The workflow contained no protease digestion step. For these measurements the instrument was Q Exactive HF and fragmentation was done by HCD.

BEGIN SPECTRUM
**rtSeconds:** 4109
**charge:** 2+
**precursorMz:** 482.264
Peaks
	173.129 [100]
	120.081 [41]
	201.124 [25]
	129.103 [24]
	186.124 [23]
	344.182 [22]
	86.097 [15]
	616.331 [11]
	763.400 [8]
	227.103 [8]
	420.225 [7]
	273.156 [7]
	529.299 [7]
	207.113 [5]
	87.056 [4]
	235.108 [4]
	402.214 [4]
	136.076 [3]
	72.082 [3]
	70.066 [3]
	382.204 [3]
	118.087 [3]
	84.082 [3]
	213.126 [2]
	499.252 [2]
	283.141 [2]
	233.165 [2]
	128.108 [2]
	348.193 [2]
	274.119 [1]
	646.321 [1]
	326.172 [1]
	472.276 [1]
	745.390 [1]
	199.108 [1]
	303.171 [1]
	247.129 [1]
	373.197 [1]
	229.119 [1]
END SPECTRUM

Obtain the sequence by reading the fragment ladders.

A neutral mass of 962.513 Da follows from the precursor at m/z 482.264 with charge 2+.

y series, read from the C-terminus, beginning at water plus a proton (19.018):
y1 118.087: +99.069 = V
y2 247.129: +129.042 = E
y3 344.182: +97.053 = P
y4 472.276: +128.094 = K
y5 529.299: +57.023 = G
y6 616.331: +87.032 = S
y7 763.400: +147.069 = F
Spacing between the final y ion and MH+: 200.12 = a gap consistent with L/I + S, or T + V

The b ladder begins at 1.007 (a proton) and is read from the N-terminus:
b2 201.124: +200.117 = a gap consistent with L/I + S, or T + V
b3 348.193: +147.069 = F

So far the sequence reads [gap 200.117]FSGKPEV, with masses in place of the unread parts.

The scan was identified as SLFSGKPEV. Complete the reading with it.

SL accounts for the 200.117 gap (calc. 200.116).
Its calculated mass is 962.507 Da, and the precursor gives 962.513.

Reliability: 0.99
Identified fragments: 70.066 is Imm-P; 72.082 is Imm-V; 84.082 is Imm-K-NH3; 86.097 is Imm-L/I; 118.087 is y1; 120.081 is Imm-F; 173.129 is a2; 186.124 is GK internal; 199.108 is PE-CO internal; 201.124 is b2; 207.113 is FS-CO internal; 227.103 is PE internal; 229.119 is y2-H2O; 235.108 is FS internal; 247.129 is y2; 273.156 is SGK internal; 326.172 is y3-H2O; 344.182 is y3; 348.193 is b3; 373.197 is y7-H2O++; 382.204 is y7++; 420.225 is FSGK internal; 472.276 is y4; 529.299 is y5; 616.331 is y6; 745.390 is y7-H2O; 763.400 is y7